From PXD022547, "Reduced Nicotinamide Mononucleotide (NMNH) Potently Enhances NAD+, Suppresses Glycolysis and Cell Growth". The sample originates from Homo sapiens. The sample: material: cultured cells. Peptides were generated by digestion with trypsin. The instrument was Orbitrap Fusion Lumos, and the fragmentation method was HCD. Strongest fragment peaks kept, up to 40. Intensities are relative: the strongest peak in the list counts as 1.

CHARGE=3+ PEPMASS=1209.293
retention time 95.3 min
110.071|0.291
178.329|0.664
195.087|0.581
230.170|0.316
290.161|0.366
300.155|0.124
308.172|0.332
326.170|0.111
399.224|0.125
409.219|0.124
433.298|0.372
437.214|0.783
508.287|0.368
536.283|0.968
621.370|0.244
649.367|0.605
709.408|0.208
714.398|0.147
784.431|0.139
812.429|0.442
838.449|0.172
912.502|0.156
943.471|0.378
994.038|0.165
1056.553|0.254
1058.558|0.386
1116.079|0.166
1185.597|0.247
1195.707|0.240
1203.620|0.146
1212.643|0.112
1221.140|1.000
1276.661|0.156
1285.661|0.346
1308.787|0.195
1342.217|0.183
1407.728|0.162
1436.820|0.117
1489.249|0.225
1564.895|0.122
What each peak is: immonium H (110.071), b2 (195.087), tag ion (230.170), b3-H2O (290.161), GLE internal (300.155), b3 (308.172), PID internal (326.170), GLEV internal (399.224), a4 (409.219), y2 (433.298), b4 (437.214), a5 (508.287), b5 (536.283), a6 (621.370), b6 (649.367), y4 (709.408), a7 (784.431), b7 (812.429), y5 (838.449), y11²⁺ (912.502), b8 (943.471), y12²⁺ (994.038), b9 (1056.553), y13²⁺ (1058.558), y14²⁺ (1116.079), b10 (1185.597), y6 (1195.707), p-NH3³⁺ (1203.620), y16²⁺ (1221.140), y17-H2O²⁺ (1276.661), y17²⁺ (1285.661), y7 (1308.787), y18²⁺ (1342.217), y19²⁺ (1407.728), y20²⁺ (1489.249), y9 (1564.895)
First choice: HGLEVIYMIEPIDEYC(cam)VQQLK(tmt)EFEGK(tmt)
Confidence: confident
Modified residues: carbamidomethylation on C16, a TMT 6/10/11-plex tag on K21 and a TMT 6/10/11-plex tag on K26
Chemical formula: C159[13C]8H259N35[15N]2O48S2
Bond coverage: 19 of 25
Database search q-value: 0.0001
Organism: Homo sapiens
Observed mass: 3624.857 Da
Stretches of unproven order: H1-G2, P11-I12, C16-V17, F23-E24, G25-K26